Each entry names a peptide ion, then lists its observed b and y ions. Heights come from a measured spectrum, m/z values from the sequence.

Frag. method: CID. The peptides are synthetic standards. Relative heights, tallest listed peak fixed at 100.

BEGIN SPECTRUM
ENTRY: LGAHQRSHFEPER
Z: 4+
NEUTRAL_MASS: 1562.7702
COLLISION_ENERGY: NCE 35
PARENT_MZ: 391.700
    152.584 : 1 [y2^2]
    171.113 : 3 [b2]
    175.119 : 5 [y1]
    190.108 : 1 [b4^2]
    201.111 : 6 [y3^2]
    242.150 : 1 [b3]
    272.133 : 1 [y6^3]
    296.491 : 1 [b8^3]
    301.144 : 1 [y7^3]
    304.162 : 2 [y2]
    332.188 : 1 [b6^2]
    339.166 : 4 [y5^2]
    345.514 : 4 [b9^3]
    353.177 : 1 [y8^3]
    379.209 : 19 [b4]
    401.214 : 27 [y3]
    407.696 : 1 [y6^2]
    441.550 : 8 [y10^3]
    444.233 : 18 [b8^2]
    451.212 : 1 [y7^2]
    463.893 : 1 [b12^3]
    465.229 : 27 [y11^3]
    484.236 : 100 [y12^3]
    507.267 : 1 [b5]
    517.768 : 5 [b9^2]
    530.257 : 2 [y4]
    582.289 : 7 [b10^2]
    593.292 : 2 [y9^2]
    630.815 : 1 [b11^2]
    661.821 : 1 [y10^2]
    677.325 : 1 [y5]
END SPECTRUM

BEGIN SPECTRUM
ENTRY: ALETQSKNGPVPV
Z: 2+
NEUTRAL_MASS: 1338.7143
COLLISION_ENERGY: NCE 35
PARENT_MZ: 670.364
    215.139 : 39 [y2]
    314.171 : 2 [b3]
    314.207 : 2 [y3]
    379.706 : 1 [b7^2]
    399.229 : 1 [y8^2]
    411.260 : 2 [y4]
    415.219 : 3 [b4]
    463.259 : 1 [y9^2]
    465.238 : 1 [b9^2]
    468.282 : 2 [y5]
    513.764 : 4 [b10^2]
    513.783 : 4 [y10^2]
    543.277 : 8 [b5]
    563.299 : 8 [b11^2]
    578.304 : 6 [y11^2]
    582.325 : 5 [y6]
    630.309 : 6 [b6]
    710.420 : 8 [y7]
    758.404 : 3 [b7]
    797.452 : 17 [y8]
    872.447 : 3 [b8]
    925.510 : 6 [y9]
    929.469 : 4 [b9]
    1026.521 : 7 [b10]
    1026.558 : 7 [y10]
    1125.590 : 100 [b11]
    1155.600 : 1 [y11]
    1222.643 : 1 [b12]
END SPECTRUM

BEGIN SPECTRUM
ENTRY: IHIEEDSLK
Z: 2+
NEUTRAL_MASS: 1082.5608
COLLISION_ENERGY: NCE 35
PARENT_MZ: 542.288
    251.150 : 38 [b2]
    260.197 : 1 [y2]
    347.229 : 8 [y3]
    364.234 : 16 [b3]
    369.177 : 1 [b6^2]
    412.693 : 1 [b7^2]
    417.216 : 1 [y7^2]
    462.256 : 3 [y4]
    469.235 : 1 [b8^2]
    485.746 : 65 [y8^2]
    493.277 : 2 [b4]
    591.298 : 4 [y5]
    622.320 : 2 [b5]
    720.341 : 27 [y6]
    737.346 : 8 [b6]
    824.378 : 2 [b7]
    833.425 : 100 [y7]
    937.463 : 3 [b8]
    970.484 : 1 [y8]
END SPECTRUM

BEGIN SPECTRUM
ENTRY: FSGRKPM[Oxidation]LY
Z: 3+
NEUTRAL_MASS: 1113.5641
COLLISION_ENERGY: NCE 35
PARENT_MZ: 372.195
    182.081 : 27 [y1]
    235.108 : 7 [b2]
    288.666 : 1 [b5^2]
    292.129 : 1 [b3]
    295.165 : 9 [y2]
    334.178 : 1 [y5^2]
    337.193 : 3 [b6^2]
    410.710 : 22 [b7^2]
    440.739 : 53 [y7^2]
    442.201 : 3 [y3]
    448.230 : 1 [b4]
    467.252 : 56 [b8^2]
    484.255 : 100 [y8^2]
    539.253 : 1 [y4]
    576.325 : 1 [b5]
    667.348 : 1 [y5]
    673.378 : 1 [b6]
    820.413 : 1 [b7]
END SPECTRUM

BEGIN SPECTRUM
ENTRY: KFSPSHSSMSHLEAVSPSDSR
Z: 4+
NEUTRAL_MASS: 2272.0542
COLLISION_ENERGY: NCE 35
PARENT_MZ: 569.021
    175.119 : 1 [y1]
    189.093 : 1 [y3^2]
    262.151 : 29 [y2]
    274.147 : 1 [b5^2]
    276.171 : 1 [b2]
    281.135 : 21 [y5^2]
    324.651 : 13 [y6^2]
    330.488 : 1 [b9^3]
    342.677 : 5 [b6^2]
    359.499 : 1 [b10^3]
    363.203 : 2 [b3]
    374.185 : 2 [y7^2]
    377.178 : 2 [y3]
    386.193 : 2 [b7^2]
    405.185 : 4 [b11^3]
    409.704 : 1 [y8^2]
    429.709 : 2 [b8^2]
    442.880 : 7 [b12^3]
    460.255 : 1 [b4]
    464.210 : 8 [y4]
    474.225 : 3 [y9^2]
    485.894 : 34 [b13^3]
    495.229 : 2 [b9^2]
    509.573 : 100 [b14^3]
    530.579 : 6 [y15^3]
    530.767 : 6 [y10^2]
    538.745 : 3 [b10^2]
    542.596 : 27 [b15^3]
    547.287 : 7 [b5]
    561.263 : 57 [y5]
    571.607 : 1 [b16^3]
    576.265 : 1 [y16^3]
    599.297 : 7 [y11^2]
    605.276 : 2 [y17^3]
    607.275 : 18 [b11^2]
    632.969 : 1 [b18^3]
    637.627 : 7 [y18^3]
    648.295 : 49 [y6]
    663.817 : 5 [b12^2]
    666.638 : 13 [y19^3]
    684.346 : 3 [b6]
    700.321 : 6 [b20^3]
    708.333 : 2 [y13^2]
    715.660 : 59 [y20^3]
    728.338 : 9 [b13^2]
    747.363 : 18 [y7]
    751.849 : 3 [y14^2]
    763.856 : 38 [b14^2]
    771.378 : 2 [b7]
    795.365 : 18 [y15^2]
    813.391 : 43 [b15^2]
    818.400 : 14 [y8]
    856.907 : 33 [b16^2]
    863.894 : 2 [y16^2]
    905.433 : 1 [b17^2]
    907.410 : 1 [y17^2]
    947.443 : 6 [y9]
    955.937 : 1 [y18^2]
    989.451 : 1 [b9]
    999.453 : 1 [y19^2]
    1006.463 : 1 [b19^2]
    1060.527 : 1 [y10]
    1076.483 : 1 [b10]
END SPECTRUM

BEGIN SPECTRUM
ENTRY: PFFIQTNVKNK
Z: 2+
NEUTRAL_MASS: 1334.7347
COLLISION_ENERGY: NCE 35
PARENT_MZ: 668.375
    245.128 : 50 [b2]
    261.156 : 35 [y2]
    389.251 : 29 [y3]
    392.197 : 91 [b3]
    416.238 : 3 [y7^2]
    472.780 : 5 [y8^2]
    488.319 : 13 [y4]
    505.281 : 29 [b4]
    538.300 : 8 [b9^2]
    546.314 : 78 [y9^2]
    595.322 : 19 [b10^2]
    602.362 : 28 [y5]
    619.848 : 32 [y10^2]
    633.340 : 32 [b5]
    703.410 : 52 [y6]
    734.387 : 9 [b6]
    831.468 : 100 [y7]
    848.430 : 12 [b7]
    944.552 : 69 [y8]
    947.499 : 43 [b8]
    1075.594 : 40 [b9]
    1091.621 : 85 [y9]
    1189.636 : 18 [b10]
    1238.689 : 5 [y10]
END SPECTRUM